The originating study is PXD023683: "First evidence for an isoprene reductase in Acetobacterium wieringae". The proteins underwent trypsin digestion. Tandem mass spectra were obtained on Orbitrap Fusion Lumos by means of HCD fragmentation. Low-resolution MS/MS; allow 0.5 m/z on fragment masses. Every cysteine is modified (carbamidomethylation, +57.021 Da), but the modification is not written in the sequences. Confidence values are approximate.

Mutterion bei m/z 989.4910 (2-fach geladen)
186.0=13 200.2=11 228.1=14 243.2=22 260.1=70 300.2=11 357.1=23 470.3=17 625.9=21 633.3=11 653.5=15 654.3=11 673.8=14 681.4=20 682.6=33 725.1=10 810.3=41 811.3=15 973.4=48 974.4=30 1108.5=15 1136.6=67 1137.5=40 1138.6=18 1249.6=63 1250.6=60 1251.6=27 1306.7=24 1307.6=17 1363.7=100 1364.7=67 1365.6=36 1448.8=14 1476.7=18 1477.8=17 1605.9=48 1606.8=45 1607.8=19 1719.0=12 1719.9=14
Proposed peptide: ANMVAGHEYYIGGIEILQ (prob. 99%)
Modified residues: none
Calculated mass: 1976.9666 Da
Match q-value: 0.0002
Residues whose order the peaks leave open: A1-N2, M3-H7, L17-Q18
Ions assigned:
186.0=13 [b_2] 200.2=11 [?] 228.1=14 [?] 243.2=22 [y_2-NH3] 260.1=70 [y_2] 300.2=11 [b_3-NH3] 357.1=23 [?] 470.3=17 [b_5-NH3] 625.9=21 [?] 633.3=11 [?] 653.5=15 [?] 654.3=11 [?] 673.8=14 [?] 681.4=20 [b_7] 682.6=33 [b_13^2+] 725.1=10 [?] 810.3=41 [b_8] 811.3=15 [b_8 isotope] 973.4=48 [b_9] 974.4=30 [b_9 isotope] 1108.5=15 [a_10] 1136.6=67 [b_10] 1137.5=40 [b_10 isotope] 1138.6=18 [?] 1249.6=63 [b_11] 1250.6=60 [b_11 isotope] 1251.6=27 [?] 1306.7=24 [b_12] 1307.6=17 [b_12 isotope] 1363.7=100 [b_13] 1364.7=67 [b_13 isotope] 1365.6=36 [?] 1448.8=14 [a_14] 1476.7=18 [b_14] 1477.8=17 [b_14 isotope] 1605.9=48 [b_15] 1606.8=45 [b_15 isotope] 1607.8=19 [?] 1719.0=12 [b_16] 1719.9=14 [b_16 isotope]